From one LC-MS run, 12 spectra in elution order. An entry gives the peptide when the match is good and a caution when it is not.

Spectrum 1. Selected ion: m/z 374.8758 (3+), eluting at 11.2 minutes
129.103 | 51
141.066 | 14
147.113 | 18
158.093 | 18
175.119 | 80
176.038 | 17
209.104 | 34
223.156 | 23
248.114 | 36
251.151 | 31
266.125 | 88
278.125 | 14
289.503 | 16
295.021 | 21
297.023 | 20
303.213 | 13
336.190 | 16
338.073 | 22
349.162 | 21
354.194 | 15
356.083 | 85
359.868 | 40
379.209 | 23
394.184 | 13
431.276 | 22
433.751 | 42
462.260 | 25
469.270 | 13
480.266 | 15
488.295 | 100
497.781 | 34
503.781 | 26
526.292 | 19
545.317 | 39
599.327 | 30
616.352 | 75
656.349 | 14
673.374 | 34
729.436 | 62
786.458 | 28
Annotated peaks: a2 (158.093); y1 (175.119); internal GAH (266.125); y8+++ (289.503); y2 (303.213); internal HLQ (379.209); b4 (394.184); y4 (431.276); y8++ (433.751); y9++ (469.270); y5 (488.295); y10++ (497.781); y6-NH3 (599.327); y6 (616.352); y7 (729.436)
Call: [Carbamidomethyl]-AGAHLQGGAKR - medium, 65% or AGAH[Carbamidomethyl]LQGGAKR - very low, 5%
The site of the modification is ambiguous.

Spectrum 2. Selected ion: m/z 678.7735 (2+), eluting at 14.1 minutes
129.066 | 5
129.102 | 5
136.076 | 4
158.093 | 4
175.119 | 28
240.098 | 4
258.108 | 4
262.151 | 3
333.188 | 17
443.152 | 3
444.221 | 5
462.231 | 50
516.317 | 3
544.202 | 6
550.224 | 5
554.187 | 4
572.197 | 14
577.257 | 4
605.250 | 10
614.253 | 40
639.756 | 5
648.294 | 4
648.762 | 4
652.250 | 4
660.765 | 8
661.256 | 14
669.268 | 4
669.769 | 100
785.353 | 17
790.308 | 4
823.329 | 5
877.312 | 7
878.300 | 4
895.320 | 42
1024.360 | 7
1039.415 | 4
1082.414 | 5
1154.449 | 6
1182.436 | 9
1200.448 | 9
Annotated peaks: no ion series assigned
Call: unassigned

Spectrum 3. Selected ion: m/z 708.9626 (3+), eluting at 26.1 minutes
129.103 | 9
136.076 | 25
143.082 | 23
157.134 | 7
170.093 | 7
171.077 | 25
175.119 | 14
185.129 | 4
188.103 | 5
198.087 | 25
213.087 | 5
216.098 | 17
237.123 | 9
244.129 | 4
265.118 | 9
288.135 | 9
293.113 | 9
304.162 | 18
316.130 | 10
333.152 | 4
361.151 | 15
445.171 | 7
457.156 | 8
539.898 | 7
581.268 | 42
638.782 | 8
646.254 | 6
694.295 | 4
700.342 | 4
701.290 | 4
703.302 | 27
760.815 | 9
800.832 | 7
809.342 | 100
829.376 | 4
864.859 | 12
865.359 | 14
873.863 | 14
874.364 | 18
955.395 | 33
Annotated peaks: Imm-Y (136.076); y1 (175.119); a2 (188.103); b2-H2O (198.087); internal PD (213.087); b2 (216.098); internal TY-CO (237.123); internal TY (265.118); internal WE-CO (288.135); internal YE (293.113); y2 (304.162); internal WE (316.130); b3-H2O (361.151); internal WEE (445.171); internal PDED (457.156); y8++ (581.268); y9++ (638.782); y10-H2O++ (694.295); y5-NH3 (700.342); y10++ (703.302); y11++ (760.815); y12-NH3++ (800.832); y12++ (809.342); y6-NH3 (829.376); y13-H2O++ (864.859); y13-H2O++ isotope (865.359); y13++ (873.863); y13++ isotope (874.364); y14++ (955.395)
Call: [Carbamidomethyl]-GTYEPDEDWEEQREER - medium, 75%

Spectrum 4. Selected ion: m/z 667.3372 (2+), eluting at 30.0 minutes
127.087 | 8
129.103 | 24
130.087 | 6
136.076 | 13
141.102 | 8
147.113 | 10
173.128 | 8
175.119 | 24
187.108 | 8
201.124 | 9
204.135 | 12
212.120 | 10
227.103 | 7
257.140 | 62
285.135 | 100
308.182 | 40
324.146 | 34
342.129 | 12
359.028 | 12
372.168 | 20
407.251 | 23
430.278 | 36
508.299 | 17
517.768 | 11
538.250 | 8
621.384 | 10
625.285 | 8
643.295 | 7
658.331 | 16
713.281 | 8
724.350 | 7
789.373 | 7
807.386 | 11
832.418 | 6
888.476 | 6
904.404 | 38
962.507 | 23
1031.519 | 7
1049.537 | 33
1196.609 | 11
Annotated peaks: no ion series assigned
Call: no reliable match

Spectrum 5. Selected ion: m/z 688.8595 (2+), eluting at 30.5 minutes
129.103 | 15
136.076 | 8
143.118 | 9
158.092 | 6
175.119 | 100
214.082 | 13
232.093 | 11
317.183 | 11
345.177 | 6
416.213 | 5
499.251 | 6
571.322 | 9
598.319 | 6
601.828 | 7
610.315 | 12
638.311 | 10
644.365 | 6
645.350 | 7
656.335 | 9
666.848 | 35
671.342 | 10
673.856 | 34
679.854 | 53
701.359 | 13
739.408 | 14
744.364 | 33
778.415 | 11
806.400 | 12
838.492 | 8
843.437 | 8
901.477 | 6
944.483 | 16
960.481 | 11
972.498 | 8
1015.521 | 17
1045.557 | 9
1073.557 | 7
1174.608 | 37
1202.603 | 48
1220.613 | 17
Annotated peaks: no ion series assigned
Call: none found

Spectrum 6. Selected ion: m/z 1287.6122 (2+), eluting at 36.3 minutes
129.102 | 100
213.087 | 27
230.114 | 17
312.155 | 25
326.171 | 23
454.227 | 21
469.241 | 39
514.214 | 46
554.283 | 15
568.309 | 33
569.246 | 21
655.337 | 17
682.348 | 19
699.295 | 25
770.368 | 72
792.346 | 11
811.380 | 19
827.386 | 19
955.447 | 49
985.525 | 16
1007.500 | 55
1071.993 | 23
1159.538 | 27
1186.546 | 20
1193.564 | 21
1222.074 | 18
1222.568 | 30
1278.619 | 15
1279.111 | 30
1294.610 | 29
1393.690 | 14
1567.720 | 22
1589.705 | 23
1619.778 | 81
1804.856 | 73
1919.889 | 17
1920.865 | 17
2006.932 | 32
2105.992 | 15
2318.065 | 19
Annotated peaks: internal PDV (312.155); internal PEV (326.171); internal QPEV (454.227); b5 (469.241); b6 (568.309); b7 (655.337); b21++ (1071.993); b23++ (1186.546); b24++ (1222.074); b24++ isotope (1222.568); precursor-H2O++ (1278.619); precursor-NH3++ (1279.111); y18 (1919.889); y19 (2006.932); y20 (2105.992); y22 (2318.065)
Call: GAKPDVSNGQPEVTGEPVELNTQAL with an aluminium ion in place of three protons (+23.958 Da); the site is not settled - low, 40%

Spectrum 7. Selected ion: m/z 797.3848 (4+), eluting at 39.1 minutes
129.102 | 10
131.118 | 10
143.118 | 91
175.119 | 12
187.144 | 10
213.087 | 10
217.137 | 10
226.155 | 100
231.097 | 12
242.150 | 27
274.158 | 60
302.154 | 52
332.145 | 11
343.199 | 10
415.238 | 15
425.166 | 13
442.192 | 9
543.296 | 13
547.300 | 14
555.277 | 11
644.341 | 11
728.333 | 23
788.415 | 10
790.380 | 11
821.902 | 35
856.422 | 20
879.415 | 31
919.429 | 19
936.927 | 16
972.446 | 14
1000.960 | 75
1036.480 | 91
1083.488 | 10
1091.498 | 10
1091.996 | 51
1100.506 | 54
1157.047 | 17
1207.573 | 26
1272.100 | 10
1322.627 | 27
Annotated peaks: a1 (143.118); y1 (175.119); internal TE-H2O (213.087); internal TE (231.097); internal LQ (242.150); b2 (302.154); internal TET (332.145); internal LQT (343.199); b3 (415.238); b4 (543.296); y4 (547.300); b5 (644.341); y6 (790.380); y12++ (821.902); b7-H2O (856.422); y13++ (879.415); y7 (919.429); y14++ (936.927); y15++ (972.446); y16++ (1000.960); y17++ (1036.480); y18-H2O++ (1091.498); y18-NH3++ (1091.996); y18++ (1100.506); y19++ (1157.047); y20++ (1207.573); y21++ (1272.100); y22++ (1322.627)
Call: [Carbamidomethyl]-LMLQTETIQAGADDFKERYENEQPFR - medium, 70%

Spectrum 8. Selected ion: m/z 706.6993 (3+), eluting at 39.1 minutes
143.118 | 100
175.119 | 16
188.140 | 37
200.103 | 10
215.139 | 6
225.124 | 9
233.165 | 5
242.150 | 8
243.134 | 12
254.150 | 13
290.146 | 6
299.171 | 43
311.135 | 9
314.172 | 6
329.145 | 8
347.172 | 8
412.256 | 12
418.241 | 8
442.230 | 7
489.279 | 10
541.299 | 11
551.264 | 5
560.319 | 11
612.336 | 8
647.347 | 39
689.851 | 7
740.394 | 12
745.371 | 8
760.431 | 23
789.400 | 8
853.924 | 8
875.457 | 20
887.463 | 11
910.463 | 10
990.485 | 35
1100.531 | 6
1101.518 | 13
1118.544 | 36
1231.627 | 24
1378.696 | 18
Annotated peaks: a1 (143.118); y1 (175.119); internal AQ (200.103); internal LE-CO (215.139); internal LE-H2O (225.124); internal QL (242.150); internal LE (243.134); y2 (290.146); b2 (299.171); internal EAQ-H2O (311.135); internal LEA (314.172); internal EAQ (329.145); internal AQF (347.172); b3 (412.256); y3 (418.241); internal QLEA (442.230); y4 (489.279); b4 (541.299); y10-NH3++ (551.264); y5 (560.319); b5 (612.336); y6 (647.347); y12++ (689.851); b6 (740.394); y13-NH3++ (745.371); y7 (760.431); y14++ (789.400); y15++ (853.924); y8 (875.457); b7 (887.463); y16++ (910.463); y9 (990.485); y10-H2O (1100.531); y10-NH3 (1101.518); y10 (1118.544); y11 (1231.627); y12 (1378.696)
Call: [Carbamidomethyl]-LQLEAQFLQDDISAAKDR - medium, 75%

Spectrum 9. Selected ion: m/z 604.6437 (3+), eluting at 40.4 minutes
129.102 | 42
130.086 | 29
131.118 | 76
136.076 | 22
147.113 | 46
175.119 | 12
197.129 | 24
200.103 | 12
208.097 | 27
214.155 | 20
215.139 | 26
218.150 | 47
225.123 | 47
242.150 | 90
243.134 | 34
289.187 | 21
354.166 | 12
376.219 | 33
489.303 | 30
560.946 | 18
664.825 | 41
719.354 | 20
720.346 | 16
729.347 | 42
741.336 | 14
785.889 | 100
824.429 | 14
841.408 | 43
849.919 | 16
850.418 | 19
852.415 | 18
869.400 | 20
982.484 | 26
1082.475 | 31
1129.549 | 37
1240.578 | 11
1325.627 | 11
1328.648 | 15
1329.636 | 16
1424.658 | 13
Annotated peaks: y1-H2O (129.102); y1-NH3 (130.086); y1 (147.113); internal AQ (200.103); a2 (214.155); internal LE-CO (215.139); y2 (218.150); b2-NH3 (225.123); b2 (242.150); internal LE (243.134); y3 (289.187); y4 (376.219); y5 (489.303); y12++ (664.825); y13-H2O++ (720.346); y13++ (729.347); y7 (741.336); y14++ (785.889); y15-NH3++ (841.408); y15++ (849.919); y15++ isotope (850.418); y8 (869.400); y9 (982.484); y10 (1129.549); y11-NH3 (1240.578); y12 (1328.648)
Call: LQLEAQFLQDDISAAK with a sodium ion in place of a proton (+21.982 Da); the site is not settled - fairly high, 90%
Taxon: Homo sapiens

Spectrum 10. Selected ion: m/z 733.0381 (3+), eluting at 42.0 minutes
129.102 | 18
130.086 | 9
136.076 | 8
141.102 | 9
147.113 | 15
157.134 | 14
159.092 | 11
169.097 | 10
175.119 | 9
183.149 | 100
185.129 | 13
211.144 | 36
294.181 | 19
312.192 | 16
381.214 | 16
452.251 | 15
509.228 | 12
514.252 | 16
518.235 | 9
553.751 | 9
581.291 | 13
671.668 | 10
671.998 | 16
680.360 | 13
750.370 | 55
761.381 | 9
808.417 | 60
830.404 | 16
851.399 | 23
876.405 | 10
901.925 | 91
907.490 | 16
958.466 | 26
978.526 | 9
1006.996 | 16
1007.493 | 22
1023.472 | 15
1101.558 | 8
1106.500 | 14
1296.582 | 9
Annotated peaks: no ion series assigned
Call: unassigned

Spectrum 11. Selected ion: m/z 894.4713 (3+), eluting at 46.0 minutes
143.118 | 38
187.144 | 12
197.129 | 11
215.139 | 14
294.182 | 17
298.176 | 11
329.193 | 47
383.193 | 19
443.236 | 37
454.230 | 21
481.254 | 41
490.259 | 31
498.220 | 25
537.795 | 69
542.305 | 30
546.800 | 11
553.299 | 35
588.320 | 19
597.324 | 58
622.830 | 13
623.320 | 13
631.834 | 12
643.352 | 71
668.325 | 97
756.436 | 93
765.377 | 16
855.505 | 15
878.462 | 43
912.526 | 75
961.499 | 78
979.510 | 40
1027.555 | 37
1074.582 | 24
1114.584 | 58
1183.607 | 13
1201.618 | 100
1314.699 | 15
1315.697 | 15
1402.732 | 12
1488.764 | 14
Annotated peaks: a1 (143.118); internal LT-CO (187.144); internal LT-H2O (197.129); internal LT (215.139); y3 (329.193); internal PADV (383.193); y4 (443.236); b4 (454.230); internal PADVD (498.220); y5 (542.305); b5 (553.299); y6 (643.352); b6 (668.325); y7 (756.436); b7 (765.377); y8 (855.505); b8 (878.462); y9 (912.526); b9-H2O (961.499); b9 (979.510); y10 (1027.555); b10-H2O (1074.582); y11 (1114.584); y12-H2O (1183.607); y12 (1201.618); y13 (1314.699); y13 isotope (1315.697); y15 (1488.764)
Call: [Carbamidomethyl]-IPADVDPLTITSSLSSDGVLTVNGPR - low, 60% or IPAD[Carbamidomethyl]VDPLTITSSLSSDGVLTVNGPR - very low, 5%
The site of the modification is ambiguous.

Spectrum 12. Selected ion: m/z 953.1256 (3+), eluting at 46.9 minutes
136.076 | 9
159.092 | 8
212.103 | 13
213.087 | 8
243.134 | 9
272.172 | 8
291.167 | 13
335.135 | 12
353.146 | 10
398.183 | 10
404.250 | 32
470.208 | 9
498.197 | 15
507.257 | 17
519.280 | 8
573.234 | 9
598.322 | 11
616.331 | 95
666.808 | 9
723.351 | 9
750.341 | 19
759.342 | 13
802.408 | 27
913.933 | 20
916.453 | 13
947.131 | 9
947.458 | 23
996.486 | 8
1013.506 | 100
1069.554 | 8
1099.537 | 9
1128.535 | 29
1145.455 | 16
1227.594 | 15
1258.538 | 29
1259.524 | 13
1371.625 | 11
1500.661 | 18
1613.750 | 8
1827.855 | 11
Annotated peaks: Imm-Y (136.076); Imm-W (159.092); internal PN (212.103); internal DP (213.087); internal IE (243.134); y3 (291.167); b4-NH3 (353.146); internal PNW (398.183); y4 (404.250); y9++ (507.257); y5 (519.280); b10-NH3++ (573.234); y6-H2O (598.322); y6 (616.331); internal PNWPDL (723.351); b13-H2O++ (750.341); b13++ (759.342); y7 (802.408); b16-H2O++ (913.933); y8 (916.453); precursor-H2O+++ (947.131); precursor-NH3+++ (947.458); y9-NH3 (996.486); y9 (1013.506); y10 (1128.535); b10-NH3 (1145.455); y11 (1227.594); b11-NH3 (1258.538); b12-NH3 (1371.625); b13-NH3 (1500.661); b14-NH3 (1613.750); b16-NH3 (1827.855)
Call: QGPSYQN[Deamidated]DRDLIELVDPNWPDLGSK - very low, 20% or QGPSYQ[Deamidated]NDRDLIELVDPNWPDLGSK - very low, 10% or QGPSYQNDR[Deamidated]DLIELVDPNWPDLGSK - very low, 5%
The site of the modification is ambiguous.

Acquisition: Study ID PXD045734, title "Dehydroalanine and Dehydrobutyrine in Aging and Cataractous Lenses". Taxon: Homo sapiens. The study quantifies dehydroalanine and dehydrobutyrine modifications on human lens proteins as a function of donor age and age-related nuclear cataract. Lenses from donors of different age groups, with or without cataract, were dissected into regions and fractionated by solubility before label-free proteomics. Sample conditions: material: lens fiber cells; extract: urea-insoluble fraction. The peptides come from proteins digested with trypsin. Spectra were recorded on Q Exactive using HCD fragmentation.